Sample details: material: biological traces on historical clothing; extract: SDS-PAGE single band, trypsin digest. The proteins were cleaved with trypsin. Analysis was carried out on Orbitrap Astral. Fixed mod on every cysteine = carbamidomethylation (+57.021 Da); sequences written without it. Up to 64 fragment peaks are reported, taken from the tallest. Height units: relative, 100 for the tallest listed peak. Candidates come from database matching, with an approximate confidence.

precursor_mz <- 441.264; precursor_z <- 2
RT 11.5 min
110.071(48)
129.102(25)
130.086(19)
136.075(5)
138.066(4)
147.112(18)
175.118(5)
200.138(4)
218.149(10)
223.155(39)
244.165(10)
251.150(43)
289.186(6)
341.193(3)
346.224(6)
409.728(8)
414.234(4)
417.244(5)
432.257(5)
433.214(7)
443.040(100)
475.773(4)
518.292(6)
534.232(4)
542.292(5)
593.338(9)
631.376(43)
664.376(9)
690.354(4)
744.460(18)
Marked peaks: [(147.11, "y1 +K"), (218.15, "y2 +A"), (289.19, "y3 +A"), (417.24, "y5 +GA"), (518.29, "y6 +T"), (631.38, "y7 +L"), (744.46, "y8 +L"), (251.15, "b2 +HL"), (593.34, "b6"), (664.38, "b7 +A"), (129.10, "y1-18"), (130.09, "y1-17"), (200.14, "y2-18"), (346.22, "b3-18"), (223.16, "a2"), (432.26, "prec-18^2+"), (110.07, "H immonium")]
Match: HLLTGAAAK
Confidence: firm, 99%
Mods: none
Elemental formula: C39H68N12O11
Calculated monoisotopic mass: 880.5131 Da
Matched intensity: 66%
Backbone bonds with an ion: 7 of 8
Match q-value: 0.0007
Order taken from the database: G5-A6